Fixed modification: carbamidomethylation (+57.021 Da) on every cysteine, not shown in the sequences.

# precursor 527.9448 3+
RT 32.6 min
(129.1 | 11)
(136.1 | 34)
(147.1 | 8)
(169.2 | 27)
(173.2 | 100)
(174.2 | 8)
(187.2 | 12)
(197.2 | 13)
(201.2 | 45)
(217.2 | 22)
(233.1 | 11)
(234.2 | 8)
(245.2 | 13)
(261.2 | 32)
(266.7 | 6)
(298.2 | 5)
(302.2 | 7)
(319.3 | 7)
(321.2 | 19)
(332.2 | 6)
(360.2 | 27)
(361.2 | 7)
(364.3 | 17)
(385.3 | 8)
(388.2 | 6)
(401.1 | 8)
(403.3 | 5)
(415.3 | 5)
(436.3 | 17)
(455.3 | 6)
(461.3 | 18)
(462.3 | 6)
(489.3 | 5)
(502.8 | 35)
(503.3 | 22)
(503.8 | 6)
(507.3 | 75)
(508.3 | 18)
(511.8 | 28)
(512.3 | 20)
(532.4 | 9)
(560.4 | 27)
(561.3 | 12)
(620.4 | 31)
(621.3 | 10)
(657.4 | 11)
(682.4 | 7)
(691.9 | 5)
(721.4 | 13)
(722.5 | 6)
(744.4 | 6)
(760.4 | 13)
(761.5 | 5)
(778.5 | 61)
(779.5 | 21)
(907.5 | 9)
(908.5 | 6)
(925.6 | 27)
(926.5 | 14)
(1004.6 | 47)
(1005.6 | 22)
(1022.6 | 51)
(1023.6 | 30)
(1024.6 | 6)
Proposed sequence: TVYPVPFGTIADSSK
Chance of being right: 99%
Alternative assignments: -
Precursor error: +2.5 ppm; Explained intensity: 68%; Bond coverage: 12 of 14; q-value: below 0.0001; Protein match: Uncharacterized protein (Nmar_1547, A9A4Y9); Protein positions: 1021-1035; Observed mass: 1580.813 Da; Order not fixed by the main ion series: T1-V2
Assignments: 129.1: y1-H2O, 136.1: imm. Y, 147.1: y1, 173.2: a2, 201.2: b2, 217.2: y2-NH3, 321.2: y3, 364.3: b3, 436.3: y4, 461.3: b4, 462.3: b4 isotope, 489.3: y5-H2O, 502.8: y10-H2O 2+, 507.3: y5, 508.3: y5 isotope, 511.8: y10 2+, 532.4: a5, 560.4: b5, 620.4: y6, 621.3: y6 isotope, 657.4: b6, 682.4: y13-H2O 2+, 721.4: y7, 722.5: y7 isotope, 760.4: y8-H2O, 778.5: y8, 779.5: y8 isotope, 907.5: y9-H2O, 925.6: y9, 926.5: y9 isotope, 1022.6: y10, 1023.6: y10 isotope

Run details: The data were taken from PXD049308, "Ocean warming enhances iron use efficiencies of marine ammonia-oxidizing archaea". organism=Nitrosopumilus maritimus SCM1. The sample: strain: SCM1; material: whole cells; medium: trace metal clean medium with 1 mM ammonia. Enzyme: trypsin. Note that the instrument was Orbitrap Fusion. Fragment masses are of low resolution, good to about 0.5 m/z.